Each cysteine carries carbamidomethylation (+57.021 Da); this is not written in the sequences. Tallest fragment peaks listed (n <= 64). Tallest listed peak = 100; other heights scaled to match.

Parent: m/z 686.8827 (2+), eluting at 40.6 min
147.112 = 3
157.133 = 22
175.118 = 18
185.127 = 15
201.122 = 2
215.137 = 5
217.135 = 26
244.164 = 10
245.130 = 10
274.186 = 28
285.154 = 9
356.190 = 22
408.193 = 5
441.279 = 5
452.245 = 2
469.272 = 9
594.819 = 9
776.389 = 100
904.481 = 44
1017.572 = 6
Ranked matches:
1) ALGNIKPEFEVR (very strong)
Bonds covered: 6 of 11
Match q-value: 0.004
Neutral mass: 1371.751 Da
Residues whose order the peaks leave open: A1-L2, G3-N4, P7-E10
Marked peaks:
- 776.389: y6
- 904.481: y7
- 274.186: y2
- 157.133: a2
- 356.190: b4
- 175.118: y1
- 185.127: b2
- 469.272: b5
- 285.154: int. LGN
- 594.819: y10 2+
- 1017.572: y8
- 441.279: a5
- 452.245: b5-NH3

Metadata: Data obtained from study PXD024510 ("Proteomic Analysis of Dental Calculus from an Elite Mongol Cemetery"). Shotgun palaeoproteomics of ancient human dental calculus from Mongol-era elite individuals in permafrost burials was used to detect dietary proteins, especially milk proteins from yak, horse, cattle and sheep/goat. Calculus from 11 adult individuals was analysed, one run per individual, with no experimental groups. Conditions of this sample: organism: Homo sapiens; material: dental calculus (archaeological); extract: SP3 protein extraction, trypsin digest. The proteins were cleaved with trypsin.